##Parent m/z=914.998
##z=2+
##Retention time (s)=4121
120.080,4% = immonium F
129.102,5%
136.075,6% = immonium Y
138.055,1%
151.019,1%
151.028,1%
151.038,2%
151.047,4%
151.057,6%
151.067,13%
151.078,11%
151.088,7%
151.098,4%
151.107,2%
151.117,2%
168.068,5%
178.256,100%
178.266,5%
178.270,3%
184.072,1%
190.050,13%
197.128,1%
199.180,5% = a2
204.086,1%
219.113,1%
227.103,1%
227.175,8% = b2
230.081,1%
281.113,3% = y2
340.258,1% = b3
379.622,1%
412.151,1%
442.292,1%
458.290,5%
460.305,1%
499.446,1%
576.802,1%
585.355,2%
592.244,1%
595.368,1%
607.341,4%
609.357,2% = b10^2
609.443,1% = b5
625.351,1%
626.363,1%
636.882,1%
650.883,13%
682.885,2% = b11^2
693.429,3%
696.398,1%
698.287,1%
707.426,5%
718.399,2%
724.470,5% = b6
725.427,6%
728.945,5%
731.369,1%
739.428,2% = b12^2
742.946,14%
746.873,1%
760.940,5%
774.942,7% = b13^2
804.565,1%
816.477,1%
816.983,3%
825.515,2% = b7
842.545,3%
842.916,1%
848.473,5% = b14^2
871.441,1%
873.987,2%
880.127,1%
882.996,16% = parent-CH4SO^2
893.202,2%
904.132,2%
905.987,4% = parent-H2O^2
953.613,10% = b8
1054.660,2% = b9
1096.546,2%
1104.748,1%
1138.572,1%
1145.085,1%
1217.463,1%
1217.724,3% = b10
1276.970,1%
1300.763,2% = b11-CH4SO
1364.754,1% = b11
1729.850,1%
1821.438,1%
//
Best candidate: LLILRDTKTYM(ox)LAFD
How sure: secure, 99%
Alternative assignments: none
Calculated monoisotopic mass: 1827.9805 Da; Protein's organism: Homo sapiens; Residues whose order the peaks leave open: L4-R5

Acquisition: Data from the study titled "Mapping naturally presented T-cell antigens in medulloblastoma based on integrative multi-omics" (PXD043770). Source species: Homo sapiens. Sample conditions: material: brain tumor tissue; clinical group: medulloblastoma; extract: HLA class II immunoprecipitation (Tü39 and L243). No protease step here; the peptides were measured undigested. Fragmentation: HCD; instrument: Orbitrap Fusion Lumos.